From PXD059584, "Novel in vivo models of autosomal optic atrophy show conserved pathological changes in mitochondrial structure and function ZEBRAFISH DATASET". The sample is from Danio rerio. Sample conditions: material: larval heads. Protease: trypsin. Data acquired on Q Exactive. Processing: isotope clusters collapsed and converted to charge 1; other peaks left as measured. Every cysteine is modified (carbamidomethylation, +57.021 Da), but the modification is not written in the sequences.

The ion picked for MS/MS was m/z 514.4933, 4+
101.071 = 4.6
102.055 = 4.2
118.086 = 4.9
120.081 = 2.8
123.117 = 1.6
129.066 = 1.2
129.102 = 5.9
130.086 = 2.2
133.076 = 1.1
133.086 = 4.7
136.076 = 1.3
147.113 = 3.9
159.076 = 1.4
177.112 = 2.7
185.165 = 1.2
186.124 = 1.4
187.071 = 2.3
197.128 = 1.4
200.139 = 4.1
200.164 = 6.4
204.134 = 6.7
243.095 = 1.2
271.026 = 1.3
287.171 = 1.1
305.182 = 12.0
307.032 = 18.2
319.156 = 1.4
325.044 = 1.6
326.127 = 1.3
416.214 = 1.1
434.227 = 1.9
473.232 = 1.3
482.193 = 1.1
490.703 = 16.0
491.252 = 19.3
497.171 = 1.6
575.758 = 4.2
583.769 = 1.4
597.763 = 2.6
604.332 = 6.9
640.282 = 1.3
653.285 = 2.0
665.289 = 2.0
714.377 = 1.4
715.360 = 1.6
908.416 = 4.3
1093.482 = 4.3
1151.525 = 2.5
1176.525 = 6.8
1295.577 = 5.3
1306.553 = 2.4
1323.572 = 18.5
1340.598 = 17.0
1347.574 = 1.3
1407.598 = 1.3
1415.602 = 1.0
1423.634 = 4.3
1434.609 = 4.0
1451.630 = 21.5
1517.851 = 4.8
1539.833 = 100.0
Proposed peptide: NLQQEITDLTEQLGETGK with a calcium ion in place of two protons (+37.947 Da) (unlocalised)
Estimated confidence: 40%
Also possible: other, probability 60%
Peak annotations: 101.07 imm Q | 102.06 imm E | 129.10 y(1)-18 | 130.09 y(1)-17 | 147.11 y(1) | 186.12 y(2)-18 | 200.14 a(2) | 204.13 y(2) | 287.17 y(3)-18 | 305.18 y(3) | 416.21 y(4)-18 | 434.23 y(4) | 473.23 y(5)-18 | 604.33 y(6) | 714.38 y(7)-18 | 715.36 y(7)-17 | 1093.48 b(9) | 1176.53 b(10)-18 | 1295.58 a(11) | 1306.55 b(11)-17 | 1323.57 b(11) | 1423.63 a(12) | 1434.61 b(12)-17 | 1451.63 b(12)